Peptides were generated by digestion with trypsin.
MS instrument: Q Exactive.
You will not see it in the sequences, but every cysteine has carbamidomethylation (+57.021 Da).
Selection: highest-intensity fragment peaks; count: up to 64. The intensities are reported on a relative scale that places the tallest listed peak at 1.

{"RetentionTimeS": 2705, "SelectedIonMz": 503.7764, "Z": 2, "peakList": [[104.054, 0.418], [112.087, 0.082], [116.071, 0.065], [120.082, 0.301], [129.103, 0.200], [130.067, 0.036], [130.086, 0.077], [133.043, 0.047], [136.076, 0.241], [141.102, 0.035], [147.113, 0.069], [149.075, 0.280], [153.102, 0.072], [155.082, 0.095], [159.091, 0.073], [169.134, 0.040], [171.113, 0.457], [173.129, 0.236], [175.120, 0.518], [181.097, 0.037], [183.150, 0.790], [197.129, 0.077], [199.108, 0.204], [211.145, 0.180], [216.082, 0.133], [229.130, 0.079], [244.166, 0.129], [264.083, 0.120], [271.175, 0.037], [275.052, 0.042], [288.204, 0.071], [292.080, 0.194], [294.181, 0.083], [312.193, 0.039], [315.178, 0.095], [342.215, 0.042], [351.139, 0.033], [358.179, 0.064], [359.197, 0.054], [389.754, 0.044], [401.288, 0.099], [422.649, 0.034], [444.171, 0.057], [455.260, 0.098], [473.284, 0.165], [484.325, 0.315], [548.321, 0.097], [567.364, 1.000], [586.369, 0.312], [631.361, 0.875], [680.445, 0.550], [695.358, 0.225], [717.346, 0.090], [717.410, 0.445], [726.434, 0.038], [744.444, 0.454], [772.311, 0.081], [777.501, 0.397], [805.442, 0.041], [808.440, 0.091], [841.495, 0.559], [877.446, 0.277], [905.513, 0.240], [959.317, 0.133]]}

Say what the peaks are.
104.054 = Imm-M, 112.087 = Imm-R-NH3, 171.113 = a2, 175.120 = y1, 181.097 = b2-H2O, 199.108 = b2, 271.175 = y2-NH3, 288.204 = y2, 294.181 = b3-H2O, 312.193 = b3, 401.288 = y3, 484.325 = y4-CH4SO, 548.321 = y4, 631.361 = y5-CH4SO, 695.358 = y5, 744.444 = y6-CH4SO, 808.440 = y6, 841.495 = y7-CH4SO

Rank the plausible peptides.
{"TPIM(ox)M(ox)LLR": 0.99}
Another precursor seems to contribute: MCMLNIAR/2 at m/z 504.74, with 292.080 = b2, 473.284 = y4, 586.369 = y5, 717.410 = y6, 877.446 = y7